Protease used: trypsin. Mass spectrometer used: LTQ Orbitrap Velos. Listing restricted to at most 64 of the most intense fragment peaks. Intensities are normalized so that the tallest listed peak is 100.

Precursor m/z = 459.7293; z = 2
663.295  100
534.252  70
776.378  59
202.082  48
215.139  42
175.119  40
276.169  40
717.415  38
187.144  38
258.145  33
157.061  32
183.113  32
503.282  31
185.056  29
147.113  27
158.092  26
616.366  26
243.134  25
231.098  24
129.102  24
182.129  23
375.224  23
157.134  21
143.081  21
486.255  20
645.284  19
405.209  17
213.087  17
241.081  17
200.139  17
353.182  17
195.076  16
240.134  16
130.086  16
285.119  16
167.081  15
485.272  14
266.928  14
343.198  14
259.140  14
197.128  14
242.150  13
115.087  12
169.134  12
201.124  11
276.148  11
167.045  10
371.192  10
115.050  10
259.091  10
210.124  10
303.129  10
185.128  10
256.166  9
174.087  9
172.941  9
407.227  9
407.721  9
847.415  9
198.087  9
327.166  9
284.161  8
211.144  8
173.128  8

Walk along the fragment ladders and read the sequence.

In neutral form, the 2+ precursor at m/z 459.7293 has a mass of 917.444 Da.

Starting from water plus a proton (19.018), the y series reads from the C-terminus:
y1 175.119: +156.101 = R
y2 276.169: +101.050 = T
y3 405.209: +129.040 = E
y4 534.252: +129.043 = E
y5 663.295: +129.043 = E
y6 776.378: +113.083 = L/I
y7 847.415: +71.037 = A
Final y -> MH+: 71.04 = A

b series, reading in from the N-terminus, initial value a proton (1.007):
b2 143.081: +142.074 = perhaps A + A
b3 256.166: +113.085 = L/I

The matched peptide reads AALEEETR and has a calculated mass of 917.445 Da. The masses do not tell L from I, so that choice is not read from the ladders.

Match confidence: secure
Interpreted peaks:
115.087,a2
143.081,b2
158.092,y1-NH3
175.119,y1
256.166,b3
259.140,y2-NH3
276.169,y2
405.209,y3
534.252,y4
645.284,y5-H2O
663.295,y5
776.378,y6
847.415,y7